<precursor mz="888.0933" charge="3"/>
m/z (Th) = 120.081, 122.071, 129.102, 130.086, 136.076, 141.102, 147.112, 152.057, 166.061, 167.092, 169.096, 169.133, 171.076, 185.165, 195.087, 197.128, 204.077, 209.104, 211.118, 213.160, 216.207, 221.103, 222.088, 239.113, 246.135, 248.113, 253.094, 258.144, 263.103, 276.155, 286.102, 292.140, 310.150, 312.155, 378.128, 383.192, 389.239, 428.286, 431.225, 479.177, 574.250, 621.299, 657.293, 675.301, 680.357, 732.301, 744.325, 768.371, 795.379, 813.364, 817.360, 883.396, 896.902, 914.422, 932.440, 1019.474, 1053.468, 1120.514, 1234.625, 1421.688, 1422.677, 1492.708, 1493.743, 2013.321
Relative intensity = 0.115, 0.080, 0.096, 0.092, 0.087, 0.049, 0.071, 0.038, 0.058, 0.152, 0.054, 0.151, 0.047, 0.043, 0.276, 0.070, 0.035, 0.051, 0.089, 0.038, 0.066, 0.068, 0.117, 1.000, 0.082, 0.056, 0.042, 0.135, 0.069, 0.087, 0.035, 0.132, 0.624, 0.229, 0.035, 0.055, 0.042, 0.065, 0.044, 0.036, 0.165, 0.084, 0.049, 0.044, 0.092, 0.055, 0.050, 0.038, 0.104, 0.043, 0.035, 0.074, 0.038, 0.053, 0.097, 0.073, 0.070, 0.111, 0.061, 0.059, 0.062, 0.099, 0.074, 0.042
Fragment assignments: {"147.11": "y1", "276.16": "y2", "389.24": "y3", "680.36": "y6", "795.38": "y7", "932.44": "y8", "1019.47": "y9", "1120.51": "y10", "1421.69": "y13", "1492.71": "y14", "239.11": "b2", "310.15": "b3", "621.30": "b6", "768.37": "b7", "883.40": "b8", "129.10": "y1-H2O", "130.09": "y1-NH3", "258.14": "y2-H2O", "914.42": "y8-H2O", "221.10": "b2-H2O", "292.14": "b3-H2O", "1053.47": "b10-H2O", "211.12": "a2", "141.10": "int AP-CO", "169.10": "int AP", "169.13": "int PV-CO", "197.13": "int PV", "209.10": "int HA", "253.09": "int HD", "263.10": "int DF", "312.16": "int PVD", "378.13": "int DFD", "383.19": "int APVD", "479.18": "int DFDT", "574.25": "int PVDFD", "675.30": "int PVDFDT", "120.08": "Imm-F", "136.08": "Imm-Y"}
Peptide: THAPVDFDTSVASTITSHDAGYIEK
Certainty: 0.99
Other contenders: n/a
Molecular formula: C116H176N30O42; Theoretical neutral mass: 2661.2558 Da; Matched intensity: 73%; Source protein: Formate acetyltransferase (pflB, B4EV98); Precursor neutral mass: 2661.258 Da

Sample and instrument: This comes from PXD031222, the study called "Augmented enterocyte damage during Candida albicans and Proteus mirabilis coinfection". The study's record names Candida albicans and Proteus mirabilis HI4320. Sample details: strain: HI4320; medium: KBM cell culture medium; treatment: none (unconditioned medium); time: 5 h. The digestion used trypsin. The measurements were made on Q Exactive HF.